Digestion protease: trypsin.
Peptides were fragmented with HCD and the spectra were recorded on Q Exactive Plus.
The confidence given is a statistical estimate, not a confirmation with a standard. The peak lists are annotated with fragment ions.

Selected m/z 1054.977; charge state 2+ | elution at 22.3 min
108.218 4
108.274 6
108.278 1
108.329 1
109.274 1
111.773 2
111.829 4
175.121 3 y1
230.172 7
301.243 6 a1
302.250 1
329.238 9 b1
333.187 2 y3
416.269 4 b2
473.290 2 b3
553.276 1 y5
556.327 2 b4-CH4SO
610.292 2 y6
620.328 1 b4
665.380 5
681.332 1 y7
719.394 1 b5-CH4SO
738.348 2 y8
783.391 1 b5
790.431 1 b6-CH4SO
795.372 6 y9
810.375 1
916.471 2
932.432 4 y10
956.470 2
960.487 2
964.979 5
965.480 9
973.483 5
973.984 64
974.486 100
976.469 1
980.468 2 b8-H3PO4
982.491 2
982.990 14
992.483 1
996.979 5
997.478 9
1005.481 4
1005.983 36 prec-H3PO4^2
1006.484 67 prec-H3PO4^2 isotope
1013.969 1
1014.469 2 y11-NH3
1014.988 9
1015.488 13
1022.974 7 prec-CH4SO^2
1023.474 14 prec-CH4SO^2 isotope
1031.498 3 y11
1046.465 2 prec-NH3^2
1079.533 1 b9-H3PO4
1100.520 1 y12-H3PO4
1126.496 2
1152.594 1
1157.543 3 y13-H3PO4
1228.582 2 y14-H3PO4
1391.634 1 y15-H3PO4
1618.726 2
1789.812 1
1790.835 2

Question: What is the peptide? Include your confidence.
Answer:
#1 (tmt)-VSGM(ox)YAGS(ph)VHGGAGGYGTR (near certain)